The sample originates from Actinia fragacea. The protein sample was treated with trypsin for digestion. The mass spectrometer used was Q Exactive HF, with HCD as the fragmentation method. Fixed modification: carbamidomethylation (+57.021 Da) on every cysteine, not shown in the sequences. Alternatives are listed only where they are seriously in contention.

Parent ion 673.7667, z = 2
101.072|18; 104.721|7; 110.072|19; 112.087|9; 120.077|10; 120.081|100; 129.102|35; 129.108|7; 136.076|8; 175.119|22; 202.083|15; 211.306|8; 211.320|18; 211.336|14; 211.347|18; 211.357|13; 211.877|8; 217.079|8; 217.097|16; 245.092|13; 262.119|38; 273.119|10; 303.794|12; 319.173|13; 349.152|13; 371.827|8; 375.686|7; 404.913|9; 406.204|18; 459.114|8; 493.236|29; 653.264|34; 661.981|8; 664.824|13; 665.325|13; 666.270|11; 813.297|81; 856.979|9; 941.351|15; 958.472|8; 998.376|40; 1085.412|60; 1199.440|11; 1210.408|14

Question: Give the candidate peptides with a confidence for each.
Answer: {"FNSGQCCSSGSR": "99%"}

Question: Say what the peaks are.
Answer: 101.072: imm. Q, 112.087: imm. R-17, 120.081: imm. F, 175.119: y1, 202.083: int NS, 245.092: b2-17, 262.119: b2, 273.119: int SGQ, 319.173: y3, 349.152: b3, 406.204: y4, 493.236: y5, 653.264: y6, 813.297: y7, 941.351: y8, 998.376: y9, 1085.412: y10, 1199.440: y11

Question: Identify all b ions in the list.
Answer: b2 and b3.

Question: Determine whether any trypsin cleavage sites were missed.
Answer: It has none.

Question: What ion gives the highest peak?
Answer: The ion imm. F gives the peak at m/z 120.081; it corresponds to the immonium ion of phenylalanine.